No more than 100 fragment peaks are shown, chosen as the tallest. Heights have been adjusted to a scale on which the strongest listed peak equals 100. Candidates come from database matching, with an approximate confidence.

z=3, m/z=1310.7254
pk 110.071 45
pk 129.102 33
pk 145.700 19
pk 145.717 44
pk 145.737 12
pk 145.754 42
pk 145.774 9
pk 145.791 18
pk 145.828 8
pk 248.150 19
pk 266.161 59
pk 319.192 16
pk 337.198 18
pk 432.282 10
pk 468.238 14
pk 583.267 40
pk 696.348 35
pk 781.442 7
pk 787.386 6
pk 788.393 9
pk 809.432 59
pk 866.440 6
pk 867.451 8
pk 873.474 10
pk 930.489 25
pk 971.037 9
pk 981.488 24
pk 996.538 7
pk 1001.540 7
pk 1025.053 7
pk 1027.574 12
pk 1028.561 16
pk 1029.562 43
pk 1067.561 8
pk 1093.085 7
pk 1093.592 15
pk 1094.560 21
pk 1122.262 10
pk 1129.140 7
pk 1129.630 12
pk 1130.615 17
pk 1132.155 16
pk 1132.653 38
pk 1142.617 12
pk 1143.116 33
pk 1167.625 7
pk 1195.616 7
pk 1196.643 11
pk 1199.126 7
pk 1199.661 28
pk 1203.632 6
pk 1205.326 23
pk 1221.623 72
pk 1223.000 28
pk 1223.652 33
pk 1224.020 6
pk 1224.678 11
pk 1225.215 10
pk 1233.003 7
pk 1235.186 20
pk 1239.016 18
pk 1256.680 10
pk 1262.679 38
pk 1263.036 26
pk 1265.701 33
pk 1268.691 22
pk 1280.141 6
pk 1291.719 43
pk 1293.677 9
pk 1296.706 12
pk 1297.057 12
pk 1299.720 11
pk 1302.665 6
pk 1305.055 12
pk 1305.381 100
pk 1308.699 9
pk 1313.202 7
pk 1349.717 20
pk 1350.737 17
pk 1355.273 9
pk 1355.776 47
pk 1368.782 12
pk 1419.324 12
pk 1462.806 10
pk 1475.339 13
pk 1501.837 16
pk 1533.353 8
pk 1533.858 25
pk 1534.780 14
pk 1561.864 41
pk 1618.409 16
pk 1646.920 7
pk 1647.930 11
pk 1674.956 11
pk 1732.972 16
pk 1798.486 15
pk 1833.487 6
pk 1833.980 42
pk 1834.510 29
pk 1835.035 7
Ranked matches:
- HKAMDLIGDLTLC(+71.04)GKPILGHVIAIKPGHGPNTELTAK, moderate
Assignments: {"y(4)": 432.282, "y(8)": 873.474, "y(9)": 930.489, "y(10)": 1067.561, "y(12)": 1221.623, "y(13)": 1349.717, "y(14)": 1462.806, "y(16)": 1646.920, "y(22)²⁺": 1132.155, "y(28)²⁺": 1475.339, "b(2)": 266.161, "b(3)": 337.198, "b(4)": 468.238, "b(5)": 583.267, "b(6)": 696.348, "b(7)": 809.432, "b(9)": 981.488, "b(10)": 1094.560, "b(11)": 1195.616, "b(12)": 1308.699, "b(20)²⁺": 1093.085, "b(21)²⁺": 1142.617, "b(25)²⁺": 1355.273, "y(1)-H2O": 129.102, "b(2)-H2O": 248.150, "a(7)": 781.442, "a(11)": 1167.625, "prec-NH3³⁺": 1305.055, "immonium H": 110.071, "b(20)²⁺+i": 1093.592, "y(22)²⁺+i": 1132.653, "y(16)+i": 1647.930}

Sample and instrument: The sample under study is from Akkermansia muciniphila ATCC BAA-835. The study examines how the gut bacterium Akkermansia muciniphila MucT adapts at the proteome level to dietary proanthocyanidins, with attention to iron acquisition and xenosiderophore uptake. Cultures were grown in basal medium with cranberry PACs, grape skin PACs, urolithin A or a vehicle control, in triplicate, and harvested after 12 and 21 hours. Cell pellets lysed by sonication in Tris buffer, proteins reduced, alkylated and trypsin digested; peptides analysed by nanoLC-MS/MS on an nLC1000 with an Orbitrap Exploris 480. Recorded for this sample: strain: MucT (ATCC BAA-835); material: cells; medium: basal medium; treatment: vehicle control; time: 12 h. Protein digestion was performed with trypsin. The instrument was Orbitrap Exploris 480, and the fragmentation method was HCD.